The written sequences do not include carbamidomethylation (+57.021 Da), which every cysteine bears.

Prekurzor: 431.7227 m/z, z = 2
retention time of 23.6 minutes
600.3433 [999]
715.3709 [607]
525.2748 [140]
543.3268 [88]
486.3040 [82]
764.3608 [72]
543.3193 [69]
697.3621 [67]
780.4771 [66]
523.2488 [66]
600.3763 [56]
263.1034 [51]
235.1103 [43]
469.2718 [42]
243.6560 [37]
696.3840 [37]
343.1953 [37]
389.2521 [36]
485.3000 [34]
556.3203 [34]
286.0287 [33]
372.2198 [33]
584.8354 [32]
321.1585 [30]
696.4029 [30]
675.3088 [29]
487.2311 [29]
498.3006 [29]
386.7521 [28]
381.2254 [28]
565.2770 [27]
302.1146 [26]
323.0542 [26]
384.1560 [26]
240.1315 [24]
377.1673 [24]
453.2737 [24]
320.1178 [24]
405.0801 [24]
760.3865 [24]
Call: FDGGPTLR
Certainty: 99%
PTMs: none
Elemental formula: C38H59N11O12
Calculated monoisotopic mass: 861.4345 Da
Mass error: -4.2 ppm
Intensity explained: 66%
Bond coverage: 5 of 7
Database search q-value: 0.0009
Source protein: Arginine N-succinyltransferase, beta chain (CCNA_00617, A0A0H3C7E0)
Organism: Caulobacter vibrioides
Neutral mass: 861.431 Da
Order not shown by the fragments: T6-R8
Fragment ions: 235.1103 -> a(2), 243.6560 -> y(4)^2, 263.1034 -> b(2), 302.1146 -> b(3)-H2O, 372.2198 -> y(3)-NH3, 389.2521 -> y(3), 469.2718 -> y(4)-NH3, 486.3040 -> y(4), 543.3268 -> y(5), 600.3433 -> y(6), 697.3621 -> y(7)-H2O, 715.3709 -> y(7)

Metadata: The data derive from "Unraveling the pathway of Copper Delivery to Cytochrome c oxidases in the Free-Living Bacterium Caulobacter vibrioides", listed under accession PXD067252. Material from Caulobacter vibrioides NA1000 was analysed. The sample: strain: NA1000; material: whole cells. Digested with trypsin. Spectra were acquired on timsTOF Pro.